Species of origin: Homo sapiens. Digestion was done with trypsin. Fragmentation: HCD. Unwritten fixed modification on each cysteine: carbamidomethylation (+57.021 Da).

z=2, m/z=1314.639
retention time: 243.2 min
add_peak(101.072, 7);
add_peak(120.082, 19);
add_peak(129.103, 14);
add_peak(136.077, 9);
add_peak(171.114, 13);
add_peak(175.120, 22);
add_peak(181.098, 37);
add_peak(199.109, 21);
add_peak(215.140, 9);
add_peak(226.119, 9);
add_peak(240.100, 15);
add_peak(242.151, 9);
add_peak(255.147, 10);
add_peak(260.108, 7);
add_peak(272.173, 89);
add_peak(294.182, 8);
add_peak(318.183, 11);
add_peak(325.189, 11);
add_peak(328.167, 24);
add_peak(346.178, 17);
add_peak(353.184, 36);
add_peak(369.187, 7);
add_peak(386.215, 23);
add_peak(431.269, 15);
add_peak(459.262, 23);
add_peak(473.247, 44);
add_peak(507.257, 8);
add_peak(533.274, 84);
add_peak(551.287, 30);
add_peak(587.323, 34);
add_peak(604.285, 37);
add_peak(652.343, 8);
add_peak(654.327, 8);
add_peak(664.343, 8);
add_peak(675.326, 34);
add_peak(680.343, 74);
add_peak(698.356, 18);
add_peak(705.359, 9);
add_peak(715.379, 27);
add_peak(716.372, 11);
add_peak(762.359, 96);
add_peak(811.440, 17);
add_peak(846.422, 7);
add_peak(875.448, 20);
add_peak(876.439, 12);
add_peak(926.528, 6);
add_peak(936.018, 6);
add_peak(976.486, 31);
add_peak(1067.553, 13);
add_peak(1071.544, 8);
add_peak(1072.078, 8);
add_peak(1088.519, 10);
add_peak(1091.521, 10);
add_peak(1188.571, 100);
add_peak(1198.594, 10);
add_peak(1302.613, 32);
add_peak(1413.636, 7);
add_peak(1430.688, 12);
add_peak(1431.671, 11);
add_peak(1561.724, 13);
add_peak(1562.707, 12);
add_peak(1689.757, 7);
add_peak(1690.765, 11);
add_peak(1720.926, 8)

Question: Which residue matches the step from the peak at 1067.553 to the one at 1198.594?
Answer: The step is 131.041; methionine (M) has residue mass 131.040 and matches it.

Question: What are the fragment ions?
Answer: 175.120 y(1), 272.173 y(2), 386.215 y(3), 473.247 y(4), 604.285 y(5), 675.326 y(6), 762.359 y(7), 875.448 y(8), 976.486 y(9), 1091.521 y(10), 1188.571 y(11), 1302.613 y(12), 1430.688 y(13), 1561.724 y(14), 1689.757 y(15), 240.100 b(2), 353.184 b(3), 551.287 b(5), 698.356 b(6), 811.440 b(7), 1067.553 b(9), 1198.594 b(10), 255.147 y(2)-NH3, 369.187 y(3)-NH3, 1413.636 y(13)-NH3, 533.274 b(5)-H2O, 680.343 b(6)-H2O, 325.189 a(3), 171.114 internal PT-CO, 181.098 internal PT-H2O, 199.109 internal PT, 215.140 internal TL, 242.151 internal QL, 260.108 internal QM, 328.167 internal PTF-H2O, 346.178 internal PTF, 459.262 internal LPTF, 587.323 internal PTFLQ, 715.379 internal PTFLQQ, 101.072 immonium Q, 120.082 immonium F, 1690.765 y(15) 13C

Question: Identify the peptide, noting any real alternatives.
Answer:
- [Gln->pyro-Glu]-QQLPTFLQQMQNPDTLSAMSNPR	confident, 99%

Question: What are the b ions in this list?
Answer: b2, b3, b5, b6, b7, b9 and b10.

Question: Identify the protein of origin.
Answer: Ubiquilin-1 (UBQLN1, Q9UMX0), residues 436 to 458.